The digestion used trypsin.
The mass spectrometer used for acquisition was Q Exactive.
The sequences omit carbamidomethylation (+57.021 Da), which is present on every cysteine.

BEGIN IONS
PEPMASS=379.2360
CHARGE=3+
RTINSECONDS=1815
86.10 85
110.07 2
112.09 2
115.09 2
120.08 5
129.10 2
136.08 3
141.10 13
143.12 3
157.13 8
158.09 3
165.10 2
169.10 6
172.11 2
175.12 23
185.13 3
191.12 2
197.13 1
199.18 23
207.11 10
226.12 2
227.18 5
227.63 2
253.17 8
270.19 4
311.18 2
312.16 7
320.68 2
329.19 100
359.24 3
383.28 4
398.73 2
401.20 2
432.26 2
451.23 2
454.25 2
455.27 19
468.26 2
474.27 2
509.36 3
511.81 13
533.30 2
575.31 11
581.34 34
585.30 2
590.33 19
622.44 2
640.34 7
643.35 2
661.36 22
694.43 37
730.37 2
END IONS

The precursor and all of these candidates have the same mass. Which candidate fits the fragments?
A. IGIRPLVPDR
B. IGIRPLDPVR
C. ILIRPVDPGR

C; ILIRPVDPGR.

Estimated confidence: near certain
Fragment annotation: 86.10 (immonium L/I) | 112.09 (immonium R-NH3) | 158.09 (y1-NH3) | 165.10 (y3++) | 175.12 (y1) | 197.13 (internal-PV) | 199.18 (a2) | 227.18 (b2) | 270.19 (internal-IR) | 311.18 (y3-H2O) | 312.16 (y3-NH3) | 320.68 (y6++) | 329.19 (y3) | 383.28 (internal-LIR) | 398.73 (y7++) | 455.27 (y8++) | 468.26 (internal-RPVD) | 511.81 (y9++) | 640.34 (y6)